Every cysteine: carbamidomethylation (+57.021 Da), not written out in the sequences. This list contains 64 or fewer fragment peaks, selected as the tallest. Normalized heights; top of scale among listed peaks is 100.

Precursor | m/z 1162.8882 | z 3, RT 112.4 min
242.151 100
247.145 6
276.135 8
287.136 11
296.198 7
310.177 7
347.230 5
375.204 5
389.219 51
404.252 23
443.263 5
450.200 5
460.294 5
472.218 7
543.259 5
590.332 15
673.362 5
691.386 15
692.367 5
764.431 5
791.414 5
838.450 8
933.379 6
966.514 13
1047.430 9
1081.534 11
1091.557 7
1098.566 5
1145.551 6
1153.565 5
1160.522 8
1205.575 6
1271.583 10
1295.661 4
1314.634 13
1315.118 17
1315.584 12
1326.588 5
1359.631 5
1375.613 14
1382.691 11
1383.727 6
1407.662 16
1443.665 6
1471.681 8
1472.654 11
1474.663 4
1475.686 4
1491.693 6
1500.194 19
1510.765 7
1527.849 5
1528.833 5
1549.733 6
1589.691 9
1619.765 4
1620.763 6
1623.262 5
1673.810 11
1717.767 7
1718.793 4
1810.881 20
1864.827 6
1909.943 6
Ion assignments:
y3 +LSK: 347.230
y4 +G: 404.252
y5 +W: 590.332
y6 +T: 691.386
y7 +F: 838.450
y8 +Q: 966.514
y9 +D: 1081.534
y11 +TI: 1295.661
y12 +S: 1382.691
y13 +Q: 1510.765
y14 +Y: 1673.810
y15 +H: 1810.881
y16 +V: 1909.943
y21++: 1205.575
y24++ +WSM: 1407.662
y26++ +GA: 1471.681
y27++ +G: 1500.194
y28++ +V: 1549.733
y29++ +F: 1623.262
b2 +LQ: 242.151
b3 +F: 389.219
b7: 673.362
y27-NH3++: 1491.693
int(FV): 247.145
int(QF): 276.135
int(QFV): 375.204
First choice: LQFVGGAWSMNDEAAVHYQSTIDQFTWGLSK, 99%
Monoisotopic mass: 3485.6350 Da | Error: +2.2 ppm | Bond coverage: 19 of 30 | Precursor neutral mass: 3485.643 Da

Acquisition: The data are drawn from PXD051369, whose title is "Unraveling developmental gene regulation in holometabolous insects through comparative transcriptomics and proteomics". Species of origin: Bombyx mori. Conditions of this sample: material: whole animal; time: pupa, day 3 post-pupation; stage: pupa. The peptides come from proteins digested with trypsin. Acquisition details: instrument Orbitrap Exploris 480, fragmentation HCD.